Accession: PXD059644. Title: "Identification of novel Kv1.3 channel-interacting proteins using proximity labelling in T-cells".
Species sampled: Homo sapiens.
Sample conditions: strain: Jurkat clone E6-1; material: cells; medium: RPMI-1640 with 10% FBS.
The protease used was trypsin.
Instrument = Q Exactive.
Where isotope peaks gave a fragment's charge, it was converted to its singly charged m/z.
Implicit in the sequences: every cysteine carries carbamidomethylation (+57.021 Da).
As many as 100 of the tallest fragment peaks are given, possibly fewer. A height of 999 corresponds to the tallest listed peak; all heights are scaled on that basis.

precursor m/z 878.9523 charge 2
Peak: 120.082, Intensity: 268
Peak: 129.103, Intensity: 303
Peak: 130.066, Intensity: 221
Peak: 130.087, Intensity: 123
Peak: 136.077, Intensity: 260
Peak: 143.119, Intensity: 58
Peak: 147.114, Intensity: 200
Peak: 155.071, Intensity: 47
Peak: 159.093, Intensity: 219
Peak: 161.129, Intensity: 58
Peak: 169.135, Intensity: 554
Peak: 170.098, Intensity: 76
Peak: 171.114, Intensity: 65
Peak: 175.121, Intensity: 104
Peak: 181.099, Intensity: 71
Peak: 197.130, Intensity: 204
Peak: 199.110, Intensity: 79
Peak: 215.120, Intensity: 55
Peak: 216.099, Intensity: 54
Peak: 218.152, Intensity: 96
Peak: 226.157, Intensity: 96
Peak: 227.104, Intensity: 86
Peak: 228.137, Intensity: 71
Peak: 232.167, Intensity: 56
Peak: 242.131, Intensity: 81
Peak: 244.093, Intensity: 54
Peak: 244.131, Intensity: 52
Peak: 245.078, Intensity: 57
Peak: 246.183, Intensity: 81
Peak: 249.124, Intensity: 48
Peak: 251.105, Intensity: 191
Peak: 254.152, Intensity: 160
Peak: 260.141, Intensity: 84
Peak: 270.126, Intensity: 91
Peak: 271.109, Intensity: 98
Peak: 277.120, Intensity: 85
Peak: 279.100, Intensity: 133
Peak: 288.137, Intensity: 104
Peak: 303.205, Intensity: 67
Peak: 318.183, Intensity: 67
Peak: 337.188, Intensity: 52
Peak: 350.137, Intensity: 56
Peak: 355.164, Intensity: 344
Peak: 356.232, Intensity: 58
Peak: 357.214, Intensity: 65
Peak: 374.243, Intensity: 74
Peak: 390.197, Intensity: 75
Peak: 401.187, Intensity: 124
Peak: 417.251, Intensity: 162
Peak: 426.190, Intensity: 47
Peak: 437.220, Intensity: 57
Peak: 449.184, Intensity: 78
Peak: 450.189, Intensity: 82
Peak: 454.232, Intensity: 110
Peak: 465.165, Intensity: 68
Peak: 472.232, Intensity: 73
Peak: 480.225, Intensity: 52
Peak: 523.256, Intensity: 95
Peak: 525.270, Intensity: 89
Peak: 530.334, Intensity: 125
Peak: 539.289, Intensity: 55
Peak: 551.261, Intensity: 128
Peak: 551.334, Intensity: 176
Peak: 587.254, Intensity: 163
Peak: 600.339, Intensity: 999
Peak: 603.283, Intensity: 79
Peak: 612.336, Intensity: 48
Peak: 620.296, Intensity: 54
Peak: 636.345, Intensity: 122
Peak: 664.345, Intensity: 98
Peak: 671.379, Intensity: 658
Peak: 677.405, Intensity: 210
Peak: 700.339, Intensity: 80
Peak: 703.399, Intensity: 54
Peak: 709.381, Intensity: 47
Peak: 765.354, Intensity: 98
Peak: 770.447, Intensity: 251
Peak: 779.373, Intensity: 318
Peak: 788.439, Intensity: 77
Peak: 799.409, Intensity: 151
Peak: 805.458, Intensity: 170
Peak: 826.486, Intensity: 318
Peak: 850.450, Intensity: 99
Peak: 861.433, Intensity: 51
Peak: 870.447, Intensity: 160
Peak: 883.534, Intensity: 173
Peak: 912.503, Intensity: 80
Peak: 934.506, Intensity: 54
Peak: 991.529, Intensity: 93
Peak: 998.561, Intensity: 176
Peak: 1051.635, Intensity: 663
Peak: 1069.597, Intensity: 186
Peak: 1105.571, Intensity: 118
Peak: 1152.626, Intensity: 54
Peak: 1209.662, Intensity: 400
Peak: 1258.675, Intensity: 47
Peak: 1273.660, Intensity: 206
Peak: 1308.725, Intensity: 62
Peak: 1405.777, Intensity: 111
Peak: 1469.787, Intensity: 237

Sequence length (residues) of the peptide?
The peptide has 16 residues.

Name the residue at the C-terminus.
Lysine [K].

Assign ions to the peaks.
147.114 (y1+ +K); 246.183 (y2+ +V); 374.243 (y3+ +Q); 600.339 (y5+ +PE); 671.379 (y6+ +A); 770.447 (y7+ +V); 883.534 (y8+ +L); 998.561 (y9+ +D); 1069.597 (y10+ +A); 1273.660 (y12+ +GM(+15.99)); 1469.787 (y14+ +PV); 288.137 (b2+ +WT); 129.103 (y1-H2O+); 130.087 (y1-NH3+); 356.232 (y3-H2O+); 357.214 (y3-NH3+); 1209.662 (y12-CH4SO+); 1308.725 (y13-CH4SO+); 1405.777 (y14-CH4SO+); 270.126 (b2-H2O+); 260.141 (a2+); 870.447 (precursor-NH3++); 254.152 (int(PVG)); 355.164 (int(PEQ)); 401.187 (int(PVGM(+15.99))); 454.232 (int(PEQV)); 587.254 (int(PVGM(+15.99)AD)); 159.093 (immonium W)

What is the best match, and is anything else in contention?
1) WTPVGM(+15.99)ADLVAPEQVK (99%)